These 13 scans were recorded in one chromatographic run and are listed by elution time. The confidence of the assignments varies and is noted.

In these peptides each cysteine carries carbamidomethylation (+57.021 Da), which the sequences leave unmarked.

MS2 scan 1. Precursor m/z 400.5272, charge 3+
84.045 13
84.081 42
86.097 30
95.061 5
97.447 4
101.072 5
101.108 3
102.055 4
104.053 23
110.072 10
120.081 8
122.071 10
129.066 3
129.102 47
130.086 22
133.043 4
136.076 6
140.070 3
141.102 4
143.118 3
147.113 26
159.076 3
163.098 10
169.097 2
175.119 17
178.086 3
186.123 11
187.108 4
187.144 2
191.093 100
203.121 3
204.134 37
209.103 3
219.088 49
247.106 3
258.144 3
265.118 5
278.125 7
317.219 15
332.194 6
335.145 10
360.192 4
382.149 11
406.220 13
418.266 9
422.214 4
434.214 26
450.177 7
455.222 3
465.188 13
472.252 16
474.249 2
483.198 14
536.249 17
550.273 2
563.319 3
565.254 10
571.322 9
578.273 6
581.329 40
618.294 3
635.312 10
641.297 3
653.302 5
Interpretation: unassigned

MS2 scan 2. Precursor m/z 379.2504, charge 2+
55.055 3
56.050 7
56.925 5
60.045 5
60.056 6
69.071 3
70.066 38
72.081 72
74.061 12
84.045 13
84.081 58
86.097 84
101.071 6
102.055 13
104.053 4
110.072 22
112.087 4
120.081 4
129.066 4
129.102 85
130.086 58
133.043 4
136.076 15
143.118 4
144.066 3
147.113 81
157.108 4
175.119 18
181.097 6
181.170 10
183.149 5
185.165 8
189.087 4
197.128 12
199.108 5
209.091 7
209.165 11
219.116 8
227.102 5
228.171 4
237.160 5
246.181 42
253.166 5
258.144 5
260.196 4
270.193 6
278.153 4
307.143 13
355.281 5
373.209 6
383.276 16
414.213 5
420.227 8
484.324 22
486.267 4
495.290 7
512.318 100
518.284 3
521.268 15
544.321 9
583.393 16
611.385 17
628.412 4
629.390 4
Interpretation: no peptide assigned

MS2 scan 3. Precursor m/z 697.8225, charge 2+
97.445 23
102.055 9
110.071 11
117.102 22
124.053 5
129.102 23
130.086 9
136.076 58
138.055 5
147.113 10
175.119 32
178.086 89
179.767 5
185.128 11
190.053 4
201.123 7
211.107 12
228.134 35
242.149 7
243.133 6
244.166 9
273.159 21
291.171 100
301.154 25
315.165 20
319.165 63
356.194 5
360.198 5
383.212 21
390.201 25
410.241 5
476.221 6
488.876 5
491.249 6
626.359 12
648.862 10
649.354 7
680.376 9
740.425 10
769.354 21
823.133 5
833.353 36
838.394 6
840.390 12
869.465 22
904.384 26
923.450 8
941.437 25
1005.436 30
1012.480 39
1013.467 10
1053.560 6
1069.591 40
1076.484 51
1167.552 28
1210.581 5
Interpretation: no reliable match

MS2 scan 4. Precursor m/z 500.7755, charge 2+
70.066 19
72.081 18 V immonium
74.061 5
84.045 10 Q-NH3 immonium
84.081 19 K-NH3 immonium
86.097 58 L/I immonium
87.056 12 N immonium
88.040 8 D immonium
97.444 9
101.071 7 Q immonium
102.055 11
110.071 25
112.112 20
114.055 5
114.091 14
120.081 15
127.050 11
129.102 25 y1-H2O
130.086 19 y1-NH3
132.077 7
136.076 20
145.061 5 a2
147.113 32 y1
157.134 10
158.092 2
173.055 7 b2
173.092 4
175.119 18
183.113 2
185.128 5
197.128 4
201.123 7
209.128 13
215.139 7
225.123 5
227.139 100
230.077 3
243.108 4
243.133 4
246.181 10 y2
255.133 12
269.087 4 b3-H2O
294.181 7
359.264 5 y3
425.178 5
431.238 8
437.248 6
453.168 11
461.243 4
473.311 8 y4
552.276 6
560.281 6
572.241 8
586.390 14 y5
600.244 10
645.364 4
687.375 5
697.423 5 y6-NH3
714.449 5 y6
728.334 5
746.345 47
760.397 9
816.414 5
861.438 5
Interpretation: GDNQLNLVK (prob. 0.98)
Calculated monoisotopic mass: 999.5349 Da
Intensity explained: 34%

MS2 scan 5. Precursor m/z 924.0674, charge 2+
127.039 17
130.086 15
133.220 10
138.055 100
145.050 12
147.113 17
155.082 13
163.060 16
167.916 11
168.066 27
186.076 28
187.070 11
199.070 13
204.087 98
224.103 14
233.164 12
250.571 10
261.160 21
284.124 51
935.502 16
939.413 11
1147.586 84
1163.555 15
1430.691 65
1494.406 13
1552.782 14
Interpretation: unknown

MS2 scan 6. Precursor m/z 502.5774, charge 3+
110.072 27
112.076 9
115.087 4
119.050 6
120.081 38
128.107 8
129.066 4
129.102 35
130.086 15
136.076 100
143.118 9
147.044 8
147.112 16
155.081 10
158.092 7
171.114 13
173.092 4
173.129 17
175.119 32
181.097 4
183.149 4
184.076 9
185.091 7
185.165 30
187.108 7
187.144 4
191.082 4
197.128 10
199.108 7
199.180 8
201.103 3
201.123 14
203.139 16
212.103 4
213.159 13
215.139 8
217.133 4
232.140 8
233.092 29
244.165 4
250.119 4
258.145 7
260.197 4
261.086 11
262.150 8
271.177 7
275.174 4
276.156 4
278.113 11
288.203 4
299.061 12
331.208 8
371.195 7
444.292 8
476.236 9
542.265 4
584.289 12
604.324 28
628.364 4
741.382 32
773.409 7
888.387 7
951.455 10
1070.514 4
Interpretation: no confident match

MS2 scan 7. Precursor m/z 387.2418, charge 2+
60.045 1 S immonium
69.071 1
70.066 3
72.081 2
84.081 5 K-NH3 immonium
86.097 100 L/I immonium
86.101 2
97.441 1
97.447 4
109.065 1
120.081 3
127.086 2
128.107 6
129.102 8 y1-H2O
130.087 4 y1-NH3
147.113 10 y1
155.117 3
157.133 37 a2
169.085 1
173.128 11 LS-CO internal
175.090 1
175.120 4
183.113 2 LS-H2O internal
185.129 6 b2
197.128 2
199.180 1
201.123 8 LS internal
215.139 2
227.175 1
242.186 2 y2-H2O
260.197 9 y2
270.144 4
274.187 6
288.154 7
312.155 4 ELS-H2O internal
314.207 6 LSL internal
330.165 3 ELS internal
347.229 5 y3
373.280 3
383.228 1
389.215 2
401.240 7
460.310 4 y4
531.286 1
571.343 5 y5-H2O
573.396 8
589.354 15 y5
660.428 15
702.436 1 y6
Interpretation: AIELSLK (prob. 0.95)
Calculated monoisotopic mass: 772.4695 Da
Intensity explained: 72%

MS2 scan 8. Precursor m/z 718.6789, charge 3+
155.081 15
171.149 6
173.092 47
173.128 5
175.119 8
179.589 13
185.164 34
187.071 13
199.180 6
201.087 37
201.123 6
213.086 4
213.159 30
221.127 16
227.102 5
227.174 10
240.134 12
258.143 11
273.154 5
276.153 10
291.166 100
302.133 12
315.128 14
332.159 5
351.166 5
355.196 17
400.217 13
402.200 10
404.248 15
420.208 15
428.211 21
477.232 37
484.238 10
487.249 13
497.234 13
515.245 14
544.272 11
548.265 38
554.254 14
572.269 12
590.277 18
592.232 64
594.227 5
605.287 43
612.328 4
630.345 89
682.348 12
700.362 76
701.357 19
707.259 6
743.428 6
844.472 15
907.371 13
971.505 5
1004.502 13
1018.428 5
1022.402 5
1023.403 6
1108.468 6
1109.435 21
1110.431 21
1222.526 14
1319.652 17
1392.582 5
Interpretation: no confident match
Seems to contain ions of: VLISDSLDPCCR [z=2] - y1 175.119, b2 213.159, y4 592.232, y5 707.259, y7 907.371, y8 1022.402, y9 1109.435, y10 1222.526

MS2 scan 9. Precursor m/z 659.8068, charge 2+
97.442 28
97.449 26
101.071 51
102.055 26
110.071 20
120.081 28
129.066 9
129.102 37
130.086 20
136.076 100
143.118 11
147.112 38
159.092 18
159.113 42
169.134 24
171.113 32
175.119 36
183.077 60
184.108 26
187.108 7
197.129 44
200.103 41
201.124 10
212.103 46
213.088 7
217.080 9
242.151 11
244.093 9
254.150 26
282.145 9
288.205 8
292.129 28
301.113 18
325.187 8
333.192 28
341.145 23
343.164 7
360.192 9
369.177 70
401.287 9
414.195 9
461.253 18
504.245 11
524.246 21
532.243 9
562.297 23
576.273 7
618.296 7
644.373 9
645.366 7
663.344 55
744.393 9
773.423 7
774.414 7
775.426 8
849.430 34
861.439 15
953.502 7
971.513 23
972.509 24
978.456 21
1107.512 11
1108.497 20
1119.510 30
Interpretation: no peptide assigned

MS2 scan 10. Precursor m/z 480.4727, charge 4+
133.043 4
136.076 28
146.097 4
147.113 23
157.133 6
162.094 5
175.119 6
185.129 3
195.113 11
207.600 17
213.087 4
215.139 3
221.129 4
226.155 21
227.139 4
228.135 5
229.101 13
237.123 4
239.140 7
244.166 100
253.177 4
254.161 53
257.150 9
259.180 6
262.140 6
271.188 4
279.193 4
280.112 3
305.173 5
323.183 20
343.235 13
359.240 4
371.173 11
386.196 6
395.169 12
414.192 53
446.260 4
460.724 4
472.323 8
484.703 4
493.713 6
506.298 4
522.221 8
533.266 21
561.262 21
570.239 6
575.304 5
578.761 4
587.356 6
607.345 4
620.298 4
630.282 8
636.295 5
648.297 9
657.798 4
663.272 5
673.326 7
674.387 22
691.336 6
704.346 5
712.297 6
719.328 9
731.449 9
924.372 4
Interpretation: unidentified

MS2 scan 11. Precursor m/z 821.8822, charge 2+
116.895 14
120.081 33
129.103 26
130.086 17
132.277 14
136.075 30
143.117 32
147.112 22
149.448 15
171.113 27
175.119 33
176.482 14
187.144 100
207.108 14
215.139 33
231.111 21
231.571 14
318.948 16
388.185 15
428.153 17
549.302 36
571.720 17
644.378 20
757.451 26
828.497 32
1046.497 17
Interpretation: none found

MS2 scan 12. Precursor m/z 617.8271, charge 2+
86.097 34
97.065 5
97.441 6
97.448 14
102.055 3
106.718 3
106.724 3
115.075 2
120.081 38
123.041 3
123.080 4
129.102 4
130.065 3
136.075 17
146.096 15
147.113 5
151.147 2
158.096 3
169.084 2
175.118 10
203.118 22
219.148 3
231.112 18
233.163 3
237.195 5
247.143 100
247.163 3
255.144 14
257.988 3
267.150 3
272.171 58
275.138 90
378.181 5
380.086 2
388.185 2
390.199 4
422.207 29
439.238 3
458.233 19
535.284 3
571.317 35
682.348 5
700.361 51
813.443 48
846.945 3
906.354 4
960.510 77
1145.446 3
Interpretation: unknown

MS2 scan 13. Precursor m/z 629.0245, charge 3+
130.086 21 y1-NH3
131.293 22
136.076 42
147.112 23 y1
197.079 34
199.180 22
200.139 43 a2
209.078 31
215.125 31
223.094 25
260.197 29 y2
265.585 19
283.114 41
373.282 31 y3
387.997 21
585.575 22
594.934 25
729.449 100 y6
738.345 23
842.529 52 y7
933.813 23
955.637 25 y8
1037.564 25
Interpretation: NLQTSTEVGLIEQVLLK (prob. 0.90)
Calculated monoisotopic mass: 1884.0568 Da
Intensity explained: 44%

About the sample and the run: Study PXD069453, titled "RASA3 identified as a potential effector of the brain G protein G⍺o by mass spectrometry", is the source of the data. The sample originates from Mus musculus. Sample details: material: whole brain lysate immunoprecipitate; treatment: anti-Gαo IP, GDP; dose: 100 µM nucleotide; extract: gel plug in-gel tryptic digest. Enzyme used for proteolysis: trypsin. Spectra were recorded on Q Exactive Plus using HCD fragmentation.